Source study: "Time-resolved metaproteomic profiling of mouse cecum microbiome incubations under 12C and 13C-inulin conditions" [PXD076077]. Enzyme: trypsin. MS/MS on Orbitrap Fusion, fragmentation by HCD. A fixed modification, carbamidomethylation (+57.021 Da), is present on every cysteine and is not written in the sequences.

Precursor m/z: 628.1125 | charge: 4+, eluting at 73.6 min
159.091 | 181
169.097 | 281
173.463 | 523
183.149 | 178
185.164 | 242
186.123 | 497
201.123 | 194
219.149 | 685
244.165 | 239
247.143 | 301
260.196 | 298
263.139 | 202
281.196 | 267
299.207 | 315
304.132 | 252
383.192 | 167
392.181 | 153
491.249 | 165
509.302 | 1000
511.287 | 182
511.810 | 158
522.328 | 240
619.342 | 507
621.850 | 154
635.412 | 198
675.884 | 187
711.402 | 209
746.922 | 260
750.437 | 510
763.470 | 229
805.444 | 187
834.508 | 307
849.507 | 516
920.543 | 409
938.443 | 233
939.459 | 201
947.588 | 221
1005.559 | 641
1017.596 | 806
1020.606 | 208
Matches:
  GKLPDPSKVESVIAAPAVDLYVLK (confidence 0.99)
PTMs: none | Elemental formula: C116H193N27O34 | Explained intensity: 60% | Bonds covered: 13 of 23 | Precursor neutral mass: 2508.421 Da | Stretches of unproven order: G1-K2, P4-D5, P6-V12, Y21-V22, L23-K24
Interpreted peaks:
159.091 | 181 <?>
169.097 | 281 <b2-NH3>
173.463 | 523 <?>
183.149 | 178 <?>
185.164 | 242 <?>
186.123 | 497 <b2>
201.123 | 194 <?>
219.149 | 685 <?>
244.165 | 239 <?>
247.143 | 301 <b5-H2O++>
260.196 | 298 <y2>
263.139 | 202 <int. YV>
281.196 | 267 <b3-H2O>
299.207 | 315 <b3>
304.132 | 252 <?>
383.192 | 167 <int. PAVD>
392.181 | 153 <int. DLY>
491.249 | 165 <int. VDLY>
509.302 | 1000 <y9++>
511.287 | 182 <b5>
511.810 | 158 <?>
522.328 | 240 <y4>
619.342 | 507 <b12++>
621.850 | 154 <?>
635.412 | 198 <y5>
675.884 | 187 <b13++>
711.402 | 209 <b14++>
746.922 | 260 <b15++>
750.437 | 510 <y6>
763.470 | 229 <?>
805.444 | 187 <?>
834.508 | 307 <?>
849.507 | 516 <y7>
920.543 | 409 <y8>
938.443 | 233 <?>
939.459 | 201 <?>
947.588 | 221 <?>
1005.559 | 641 <?>
1017.596 | 806 <y9>
1020.606 | 208 <?>